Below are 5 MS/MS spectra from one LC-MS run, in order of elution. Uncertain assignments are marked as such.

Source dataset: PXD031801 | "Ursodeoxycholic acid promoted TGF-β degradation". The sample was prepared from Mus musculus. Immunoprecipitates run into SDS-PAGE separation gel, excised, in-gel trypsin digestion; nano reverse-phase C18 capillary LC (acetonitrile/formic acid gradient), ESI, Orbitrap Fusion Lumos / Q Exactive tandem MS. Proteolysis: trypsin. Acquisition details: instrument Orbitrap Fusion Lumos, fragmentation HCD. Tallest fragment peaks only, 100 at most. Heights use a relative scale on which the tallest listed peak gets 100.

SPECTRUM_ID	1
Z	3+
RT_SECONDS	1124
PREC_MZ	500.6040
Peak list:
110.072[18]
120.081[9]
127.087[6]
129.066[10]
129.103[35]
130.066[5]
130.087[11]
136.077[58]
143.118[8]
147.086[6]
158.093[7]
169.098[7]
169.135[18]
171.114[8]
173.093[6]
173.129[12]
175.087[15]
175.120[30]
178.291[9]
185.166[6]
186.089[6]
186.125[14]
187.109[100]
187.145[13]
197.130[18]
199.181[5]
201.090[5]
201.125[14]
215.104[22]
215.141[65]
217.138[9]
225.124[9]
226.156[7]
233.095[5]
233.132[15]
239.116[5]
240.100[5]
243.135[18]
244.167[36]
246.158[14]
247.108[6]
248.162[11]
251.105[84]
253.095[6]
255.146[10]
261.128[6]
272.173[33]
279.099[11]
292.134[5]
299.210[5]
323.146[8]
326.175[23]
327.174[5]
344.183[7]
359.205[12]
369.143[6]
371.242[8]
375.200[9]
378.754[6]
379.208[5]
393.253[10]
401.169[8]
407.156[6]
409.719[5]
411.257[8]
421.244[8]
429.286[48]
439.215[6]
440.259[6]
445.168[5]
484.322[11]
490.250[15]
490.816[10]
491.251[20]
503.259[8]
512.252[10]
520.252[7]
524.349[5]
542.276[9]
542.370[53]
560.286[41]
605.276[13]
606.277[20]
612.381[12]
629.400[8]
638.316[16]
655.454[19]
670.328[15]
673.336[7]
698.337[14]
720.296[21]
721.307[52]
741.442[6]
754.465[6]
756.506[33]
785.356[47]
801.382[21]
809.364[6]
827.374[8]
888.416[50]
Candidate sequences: none found

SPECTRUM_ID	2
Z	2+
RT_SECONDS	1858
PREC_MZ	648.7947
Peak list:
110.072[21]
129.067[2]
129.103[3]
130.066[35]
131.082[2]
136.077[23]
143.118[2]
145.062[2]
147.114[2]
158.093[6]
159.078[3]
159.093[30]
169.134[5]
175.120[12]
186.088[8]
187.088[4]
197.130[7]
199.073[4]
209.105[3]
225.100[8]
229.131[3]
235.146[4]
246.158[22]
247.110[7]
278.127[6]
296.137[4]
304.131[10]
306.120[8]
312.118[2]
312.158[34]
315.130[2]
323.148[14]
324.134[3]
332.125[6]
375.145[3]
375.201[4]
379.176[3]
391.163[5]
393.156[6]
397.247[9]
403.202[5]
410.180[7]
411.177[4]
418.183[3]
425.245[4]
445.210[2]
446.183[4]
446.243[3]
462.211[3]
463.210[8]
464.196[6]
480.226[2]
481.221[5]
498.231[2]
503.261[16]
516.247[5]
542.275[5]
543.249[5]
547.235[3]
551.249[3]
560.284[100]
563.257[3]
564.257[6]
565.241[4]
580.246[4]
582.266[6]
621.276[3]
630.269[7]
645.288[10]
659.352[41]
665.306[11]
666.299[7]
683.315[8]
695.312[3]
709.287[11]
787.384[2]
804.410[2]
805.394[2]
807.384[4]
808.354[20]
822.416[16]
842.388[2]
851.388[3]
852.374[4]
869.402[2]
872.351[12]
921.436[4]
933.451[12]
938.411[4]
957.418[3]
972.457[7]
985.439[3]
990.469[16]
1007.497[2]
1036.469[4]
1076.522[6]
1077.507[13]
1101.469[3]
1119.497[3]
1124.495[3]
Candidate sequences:
- [Delta:H(2)C(2)]-LGDLYEEEM[Oxidation]R (70%)
Matched peaks: 136.077: immonium Y, 158.093: y1-NH3, 169.134: a2, 175.120: y1, 197.130: b2, 312.158: b3, 397.247: a4, 425.245: b4, 516.247: y4-CH4SO, 580.246: y4, 645.288: y5-CH4SO, 709.287: y5, 808.354: y6-CH4SO, 872.351: y6, 921.436: y7-CH4SO, 957.418: b8-H2O, 985.439: y7, 1036.469: y8-CH4SO

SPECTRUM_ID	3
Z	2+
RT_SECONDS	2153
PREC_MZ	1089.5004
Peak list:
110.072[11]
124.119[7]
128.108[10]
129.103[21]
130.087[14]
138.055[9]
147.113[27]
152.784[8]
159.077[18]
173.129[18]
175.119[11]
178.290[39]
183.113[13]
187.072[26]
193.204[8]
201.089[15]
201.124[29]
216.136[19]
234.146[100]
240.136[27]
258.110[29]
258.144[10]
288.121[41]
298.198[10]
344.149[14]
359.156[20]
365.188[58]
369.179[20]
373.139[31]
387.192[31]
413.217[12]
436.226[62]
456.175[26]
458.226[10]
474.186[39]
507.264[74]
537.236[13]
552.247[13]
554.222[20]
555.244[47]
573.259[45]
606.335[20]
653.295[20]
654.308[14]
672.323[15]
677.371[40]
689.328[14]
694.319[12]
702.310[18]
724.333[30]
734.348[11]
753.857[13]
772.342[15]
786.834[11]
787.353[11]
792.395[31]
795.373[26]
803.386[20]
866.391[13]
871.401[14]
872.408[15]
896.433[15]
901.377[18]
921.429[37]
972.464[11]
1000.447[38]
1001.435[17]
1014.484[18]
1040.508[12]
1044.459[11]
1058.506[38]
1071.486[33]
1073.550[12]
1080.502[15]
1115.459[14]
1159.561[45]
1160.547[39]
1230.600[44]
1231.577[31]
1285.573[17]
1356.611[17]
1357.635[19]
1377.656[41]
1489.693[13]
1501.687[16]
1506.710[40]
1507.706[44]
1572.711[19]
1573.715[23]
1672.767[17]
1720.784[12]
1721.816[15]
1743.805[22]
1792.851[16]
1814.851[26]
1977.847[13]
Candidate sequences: no peptide assigned

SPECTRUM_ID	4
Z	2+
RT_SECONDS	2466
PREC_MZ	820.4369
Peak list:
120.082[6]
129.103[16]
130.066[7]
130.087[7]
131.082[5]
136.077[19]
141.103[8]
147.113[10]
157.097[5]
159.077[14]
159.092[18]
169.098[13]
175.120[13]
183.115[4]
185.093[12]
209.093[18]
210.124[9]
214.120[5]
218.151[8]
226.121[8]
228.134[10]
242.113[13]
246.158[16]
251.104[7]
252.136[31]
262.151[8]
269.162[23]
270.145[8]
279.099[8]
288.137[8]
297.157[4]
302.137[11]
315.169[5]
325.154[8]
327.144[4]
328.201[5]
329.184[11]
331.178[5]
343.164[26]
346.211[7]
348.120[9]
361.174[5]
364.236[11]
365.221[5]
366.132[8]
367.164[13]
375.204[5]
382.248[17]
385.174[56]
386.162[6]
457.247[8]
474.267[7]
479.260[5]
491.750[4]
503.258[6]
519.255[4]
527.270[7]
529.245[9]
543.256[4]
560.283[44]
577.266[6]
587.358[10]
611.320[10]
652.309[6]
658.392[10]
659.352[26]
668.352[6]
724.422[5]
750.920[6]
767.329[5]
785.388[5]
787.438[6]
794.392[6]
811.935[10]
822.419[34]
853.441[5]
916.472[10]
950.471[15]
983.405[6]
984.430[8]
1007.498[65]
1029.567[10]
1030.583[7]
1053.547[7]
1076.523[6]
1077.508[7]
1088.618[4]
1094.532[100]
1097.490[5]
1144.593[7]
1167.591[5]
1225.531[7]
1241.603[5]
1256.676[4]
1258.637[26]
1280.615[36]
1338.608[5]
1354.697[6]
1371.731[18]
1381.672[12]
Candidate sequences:
- [Delta:H(2)C(2)]-NKLNDLEEALQQAK (85%)
Intensity explained: 29%
Bond coverage: 12 of 13
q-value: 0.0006
From protein: Keratin, type II cytoskeletal 2 epidermal (KRT2, P35908)
Species: Homo sapiens
Order taken from the database: N1-K2
Matched peaks: 129.103: y1-H2O, 130.087: y1-NH3, 147.113: y1, 218.151: y2, 252.136: b2-NH3, 269.162: b2, 328.201: y3-H2O, 329.184: y3-NH3, 343.164: internal-LND, 346.211: y3, 364.236: b3-H2O, 365.221: b3-NH3, 382.248: b3, 457.247: y4-NH3, 474.267: y4, 479.260: b4-NH3, 491.750: b8²⁺, 527.270: b9²⁺, 587.358: y5, 611.320: b5, 658.392: y6, 787.438: y7, 811.935: prec-NH3²⁺, 853.441: b7, 916.472: y8, 1029.567: y9, 1144.593: y10, 1241.603: y11-NH3, 1258.637: y11, 1354.697: y12-NH3, 1371.731: y12

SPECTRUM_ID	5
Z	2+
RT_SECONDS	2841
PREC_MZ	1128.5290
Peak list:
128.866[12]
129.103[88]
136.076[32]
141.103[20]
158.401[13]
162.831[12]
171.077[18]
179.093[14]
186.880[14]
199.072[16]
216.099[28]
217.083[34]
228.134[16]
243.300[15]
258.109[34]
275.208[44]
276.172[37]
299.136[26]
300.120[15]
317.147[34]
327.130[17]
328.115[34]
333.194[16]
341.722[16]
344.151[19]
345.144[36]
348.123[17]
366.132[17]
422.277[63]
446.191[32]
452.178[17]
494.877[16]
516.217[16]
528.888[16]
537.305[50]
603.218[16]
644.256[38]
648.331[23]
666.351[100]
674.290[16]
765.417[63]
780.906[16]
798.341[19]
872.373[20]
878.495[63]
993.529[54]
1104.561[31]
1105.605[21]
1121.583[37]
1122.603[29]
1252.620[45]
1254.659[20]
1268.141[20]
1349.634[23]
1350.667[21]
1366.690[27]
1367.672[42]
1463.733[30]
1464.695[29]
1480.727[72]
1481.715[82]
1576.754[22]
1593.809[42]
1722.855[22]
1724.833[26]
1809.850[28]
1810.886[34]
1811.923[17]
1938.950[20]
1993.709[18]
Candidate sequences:
- TSQESELNNMQDLVEDFKK via the M+1 peak (99%)
Formula: C94H151N25O37S
Intensity explained: 63%
Bond coverage: 15 of 18
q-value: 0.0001
From protein: Keratin, type II cytoskeletal 2 epidermal (Krt2, Q3TTY5)
Species: Mus musculus
Order taken from the database: T1-Q3
Matched peaks: 129.103: y1-H2O, 171.077: b2-H2O, 199.072: internal-ES-H2O, 216.099: internal-SQ, 217.083: internal-ES, 228.134: internal-LN, 258.109: internal-QE, 275.208: y2, 276.172: internal-FK, 299.136: b3-H2O, 300.120: b3-NH3, 317.147: b3, 327.130: internal-SQE-H2O, 345.144: internal-SQE, 422.277: y3, 446.191: b4, 537.305: y4, 644.256: b6-H2O, 648.331: y5-H2O, 666.351: y5, 765.417: y6, 872.373: b8-NH3, 878.495: y7, 993.529: y8, 1104.561: y9-NH3, 1121.583: y9, 1252.620: y10, 1349.634: y11-NH3, 1366.690: y11, 1480.727: y12, 1576.754: y13-NH3, 1593.809: y13, 1722.855: y14, 1809.850: y15, 1938.950: y16